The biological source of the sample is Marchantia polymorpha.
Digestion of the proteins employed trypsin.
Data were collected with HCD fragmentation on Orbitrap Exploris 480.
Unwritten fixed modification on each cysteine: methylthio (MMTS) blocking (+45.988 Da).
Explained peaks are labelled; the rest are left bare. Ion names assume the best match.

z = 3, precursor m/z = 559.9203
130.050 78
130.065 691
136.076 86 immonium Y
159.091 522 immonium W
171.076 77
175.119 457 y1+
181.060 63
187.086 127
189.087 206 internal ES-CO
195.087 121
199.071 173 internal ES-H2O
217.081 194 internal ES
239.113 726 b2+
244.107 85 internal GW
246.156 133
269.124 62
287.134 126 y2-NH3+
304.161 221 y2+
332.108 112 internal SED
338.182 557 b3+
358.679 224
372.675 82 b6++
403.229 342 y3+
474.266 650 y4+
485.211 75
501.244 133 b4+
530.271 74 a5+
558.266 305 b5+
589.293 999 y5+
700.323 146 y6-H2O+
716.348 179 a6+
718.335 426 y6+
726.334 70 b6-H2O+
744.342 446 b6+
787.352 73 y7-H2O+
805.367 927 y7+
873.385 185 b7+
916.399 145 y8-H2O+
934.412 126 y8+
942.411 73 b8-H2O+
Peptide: THVYGWESEDAVER (99%)
PTMs: none | Chemical formula: C73H104N20O26 | Monoisotopic mass: 1676.7431 Da | Error: -2.4 ppm | Intensity explained: 84% | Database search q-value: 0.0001 | Neutral mass: 1676.739 Da